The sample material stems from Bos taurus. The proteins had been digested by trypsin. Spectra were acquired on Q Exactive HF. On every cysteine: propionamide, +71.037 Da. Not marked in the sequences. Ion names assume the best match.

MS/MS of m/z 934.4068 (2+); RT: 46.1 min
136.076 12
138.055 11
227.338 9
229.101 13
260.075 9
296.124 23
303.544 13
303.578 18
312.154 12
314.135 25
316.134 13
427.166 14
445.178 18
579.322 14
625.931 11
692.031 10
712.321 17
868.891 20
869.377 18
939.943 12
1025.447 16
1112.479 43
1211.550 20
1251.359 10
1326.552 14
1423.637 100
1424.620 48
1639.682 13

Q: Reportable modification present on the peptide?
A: Yes, namely deamidation on Q4.

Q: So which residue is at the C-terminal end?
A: R (arginine).

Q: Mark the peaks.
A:
579.322 y4
1025.447 y8
1112.479 y9
1211.550 y10
1423.637 y12
712.321 y12++
1639.682 y14
868.891 y15++
229.101 b2
316.134 b3
445.178 b4
427.166 b4-H2O
296.124 internal PSQ(+0.98)-H2O
312.154 internal PDV
314.135 internal PSQ(+0.98)
136.076 imm Y

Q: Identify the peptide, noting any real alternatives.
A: MPSQ(+0.98)PDVSSDEDIQYR, 0.98

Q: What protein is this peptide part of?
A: Trifunctional enzyme subunit alpha, mitochondrial (O62828), residues 671 to 686 (shared; other genes: 2).

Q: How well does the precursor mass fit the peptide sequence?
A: The m/z should be 934.4044 in theory, so the error is +2.6 ppm.

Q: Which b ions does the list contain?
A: b2, b3 and b4.

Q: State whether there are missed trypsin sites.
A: No.